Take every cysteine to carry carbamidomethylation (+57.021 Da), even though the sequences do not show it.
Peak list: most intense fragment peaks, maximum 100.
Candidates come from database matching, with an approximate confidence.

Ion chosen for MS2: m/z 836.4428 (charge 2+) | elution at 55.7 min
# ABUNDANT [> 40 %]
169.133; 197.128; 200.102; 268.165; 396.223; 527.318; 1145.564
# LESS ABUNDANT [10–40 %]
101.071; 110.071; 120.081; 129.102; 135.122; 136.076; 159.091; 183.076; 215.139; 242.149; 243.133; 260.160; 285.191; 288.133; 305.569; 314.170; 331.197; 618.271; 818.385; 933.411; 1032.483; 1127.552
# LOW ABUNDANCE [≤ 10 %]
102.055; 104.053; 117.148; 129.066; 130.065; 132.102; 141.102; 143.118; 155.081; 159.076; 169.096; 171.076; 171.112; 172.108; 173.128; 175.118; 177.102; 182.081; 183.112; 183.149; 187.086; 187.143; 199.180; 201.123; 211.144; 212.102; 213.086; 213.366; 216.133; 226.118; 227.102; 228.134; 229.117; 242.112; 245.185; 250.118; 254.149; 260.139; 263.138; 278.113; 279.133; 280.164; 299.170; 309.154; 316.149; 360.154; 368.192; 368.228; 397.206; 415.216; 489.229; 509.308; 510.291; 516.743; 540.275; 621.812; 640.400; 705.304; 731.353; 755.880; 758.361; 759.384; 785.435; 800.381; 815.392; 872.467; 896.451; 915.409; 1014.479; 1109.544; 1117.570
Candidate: SGESKESLDVIPVAQL
Conf.: 99%
Modifications: none; Calculated mass: 1670.8727 Da; Cleavages seen: 11 of 15; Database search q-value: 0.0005; Peptide ends: one end was not made by the enzyme
Fragment assignments: 527.318 [y5]; 396.223 [internal PVAQ]; 1145.564 [b11]; 268.165 [internal PVA]; 242.149 [y2-H2O]; 1032.483 [b10]; 243.133 [y2-NH3]; 260.160 [y2]; 331.197 [y3]; 933.411 [b9]; 618.271 [b6]; 314.170 [y3-NH3]; 101.071 [Q immonium]; 818.385 [b8]; 1127.552 [b11-H2O]; 102.055 [E immonium]; 510.291 [y5-NH3]; 1014.479 [b10-H2O]; 640.400 [y6]; 489.229 [b5]; 1117.570 [a11]; 800.381 [b8-H2O]; 132.102 [y1]; 299.170 [internal VAQ]; 705.304 [b7]; 316.149 [internal SLD]; 621.812 [b12++]; 915.409 [b9-H2O]; 415.216 [internal SLDV]; 516.743 [b10++]

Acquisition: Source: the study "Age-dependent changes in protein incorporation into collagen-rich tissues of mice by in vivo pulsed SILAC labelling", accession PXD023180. Species sampled: Mus musculus. Recorded for this sample: treatment: pulsed SILAC heavy lysine diet. The peptides result from digestion with trypsin. Fragmented using HCD.